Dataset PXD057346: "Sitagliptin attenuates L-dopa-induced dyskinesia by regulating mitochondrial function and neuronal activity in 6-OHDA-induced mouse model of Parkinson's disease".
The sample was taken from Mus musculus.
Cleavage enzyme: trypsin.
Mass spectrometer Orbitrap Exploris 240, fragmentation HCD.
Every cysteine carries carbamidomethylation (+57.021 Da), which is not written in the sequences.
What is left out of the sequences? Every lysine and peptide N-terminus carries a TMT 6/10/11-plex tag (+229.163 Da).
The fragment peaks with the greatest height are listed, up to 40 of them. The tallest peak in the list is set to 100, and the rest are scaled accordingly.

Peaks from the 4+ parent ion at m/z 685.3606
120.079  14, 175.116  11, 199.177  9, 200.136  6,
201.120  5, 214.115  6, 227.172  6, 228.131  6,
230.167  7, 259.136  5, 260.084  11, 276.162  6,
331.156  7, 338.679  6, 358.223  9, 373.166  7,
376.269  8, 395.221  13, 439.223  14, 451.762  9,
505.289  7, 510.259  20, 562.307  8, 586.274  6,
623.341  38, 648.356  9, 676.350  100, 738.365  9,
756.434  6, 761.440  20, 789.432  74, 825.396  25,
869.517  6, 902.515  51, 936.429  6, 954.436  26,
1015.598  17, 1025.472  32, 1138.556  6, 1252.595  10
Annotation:
y_1 +R 175.116
y_2 +T 276.162
y_3 +Y 439.223
y_4 +A 510.259
y_5 +L 623.341
y_6 +D 738.365
y_7 +S 825.396
y_8 +E 954.436
y_9 +A 1025.472
y_10 +L 1138.556
y_11 +N 1252.595
b_1 +Q 358.223
b_2 +F 505.289
b_3 +G 562.307
b_4 +N 676.350
b_5 +I 789.432
b_6 +L 902.515
b_7 +I 1015.598
y_2-NH3 259.136
y_8-H2O 936.429
a_4 648.356
a_5 761.440
int(IL-CO) 199.177
int(NI-CO) 200.136
int(LS) 201.120
int(VN) 214.115
int(IL) 227.172
int(NI) 228.131
int(SGD) 260.084
int(LSGD) 373.166
immonium F 120.079
tag ion 230.167
Match: QFGNILILSGDVNLAESDLAYTR
Estimated confidence: very strong, 99%
Calculated monoisotopic mass: 2737.4489 Da
Precursor mass error: -13.0 ppm
Bonds covered: 18 of 22
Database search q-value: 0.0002
Species: Mus musculus
Neutral mass: 2737.413 Da